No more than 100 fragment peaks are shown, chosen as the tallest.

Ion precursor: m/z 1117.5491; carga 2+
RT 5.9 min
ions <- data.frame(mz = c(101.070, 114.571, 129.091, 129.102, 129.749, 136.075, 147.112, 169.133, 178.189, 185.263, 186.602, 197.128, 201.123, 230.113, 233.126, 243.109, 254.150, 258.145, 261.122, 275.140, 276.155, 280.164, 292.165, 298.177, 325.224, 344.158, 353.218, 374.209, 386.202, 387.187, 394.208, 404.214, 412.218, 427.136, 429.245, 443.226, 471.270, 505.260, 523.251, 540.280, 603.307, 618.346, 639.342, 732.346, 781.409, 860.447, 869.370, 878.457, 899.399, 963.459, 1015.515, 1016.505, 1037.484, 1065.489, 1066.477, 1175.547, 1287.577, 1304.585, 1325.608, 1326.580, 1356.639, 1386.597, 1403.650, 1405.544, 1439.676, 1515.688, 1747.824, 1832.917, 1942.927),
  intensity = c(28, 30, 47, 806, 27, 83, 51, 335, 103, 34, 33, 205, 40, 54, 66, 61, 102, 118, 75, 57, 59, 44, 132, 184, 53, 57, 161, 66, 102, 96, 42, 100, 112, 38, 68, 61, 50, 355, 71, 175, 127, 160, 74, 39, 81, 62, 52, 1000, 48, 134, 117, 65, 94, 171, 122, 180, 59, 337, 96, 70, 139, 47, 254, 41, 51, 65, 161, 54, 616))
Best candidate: YKPVTNQVEC(cam)HPYLTQEK - 0.99
Precursor error: -0.0 ppm
Bond coverage: 12 of 17
Measured neutral mass: 2233.084 Da
Ion assignments: 101.070 Imm-Q, 129.102 y1-H2O, 136.075 Imm-Y, 147.112 y1, 169.133 int. PV-CO, 197.128 int. PV, 201.123 int. VT, 230.113 int. TQ, 233.126 int. PY-CO, 243.109 int. NQ, 258.145 y2-H2O, 261.122 int. PY, 275.140 b2-NH3, 276.155 y2, 280.164 int. PVT-H2O, 292.165 b2, 298.177 int. PVT, 325.224 int. KPV, 344.158 int. TNQ, 374.209 int. PYL, 386.202 y3-H2O, 387.187 y3-NH3, 404.214 y3, 412.218 int. PVTN, 427.136 int. EC(cam)H, 443.226 int. VTNQ, 505.260 y4, 540.280 int. PVTNQ, 618.346 y5, 639.342 int. PVTNQV, 781.409 y6, 860.447 y7-H2O, 878.457 y7, 963.459 y16-NH3++, 1015.515 y8, 1175.547 y9, 1287.577 y10-NH3, 1304.585 y10, 1356.639 b11, 1403.650 y11, 1942.927 y16

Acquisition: Proteins were digested with trypsin. The data come from Orbitrap Fusion Lumos.